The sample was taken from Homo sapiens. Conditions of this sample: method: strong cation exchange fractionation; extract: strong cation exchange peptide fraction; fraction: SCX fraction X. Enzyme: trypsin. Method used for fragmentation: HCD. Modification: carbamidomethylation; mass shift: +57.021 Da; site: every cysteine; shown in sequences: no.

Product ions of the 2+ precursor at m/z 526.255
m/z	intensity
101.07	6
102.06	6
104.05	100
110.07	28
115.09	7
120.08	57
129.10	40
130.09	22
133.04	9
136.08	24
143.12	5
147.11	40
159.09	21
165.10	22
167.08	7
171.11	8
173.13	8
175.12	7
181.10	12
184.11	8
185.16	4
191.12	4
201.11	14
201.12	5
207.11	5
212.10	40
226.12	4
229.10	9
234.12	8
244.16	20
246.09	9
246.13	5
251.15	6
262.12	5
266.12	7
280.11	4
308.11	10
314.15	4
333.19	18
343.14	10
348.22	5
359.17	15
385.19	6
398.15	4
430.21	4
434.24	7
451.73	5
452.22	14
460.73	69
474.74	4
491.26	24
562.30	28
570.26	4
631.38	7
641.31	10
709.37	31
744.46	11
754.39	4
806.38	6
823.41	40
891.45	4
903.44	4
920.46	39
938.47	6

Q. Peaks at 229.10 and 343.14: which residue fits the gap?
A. Gap 114.04: asparagine (N), residue mass 114.04.

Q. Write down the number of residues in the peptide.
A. It has 9 residues.

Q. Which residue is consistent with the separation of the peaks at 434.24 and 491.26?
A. Difference 57.02, in line with glycine (G) (residue mass 57.02).

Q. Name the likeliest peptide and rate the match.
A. MPNFAGTWK
ID confidence: 99%

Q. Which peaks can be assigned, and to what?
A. immonium M (104.05) | immonium F (120.08) | y1-H2O (129.10) | y1-NH3 (130.09) | y1 (147.11) | immonium W (159.09) | int. PN-CO (184.11) | a2 (201.11) | int. PN (212.10) | b2 (229.10) | int. NF-CO (234.12) | int. NF (262.12) | y2 (333.19) | b3 (343.14) | int. PNF (359.17) | int. PNFA (430.21) | y3 (434.24) | y8-H2O^2 (451.73) | y8-NH3^2 (452.22) | y8^2 (460.73) | y4 (491.26) | y5 (562.30) | y6 (709.37) | y7-NH3 (806.38) | y7 (823.41) | y8-NH3 (903.44) | y8 (920.46)

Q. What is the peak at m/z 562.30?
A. The identity of the m/z 562.30 peak is y5: the last 5 residues (AGTWK), charge 1+.

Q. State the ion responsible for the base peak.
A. The ion observed at m/z 104.05 is immonium M. It represents the immonium ion of methionine.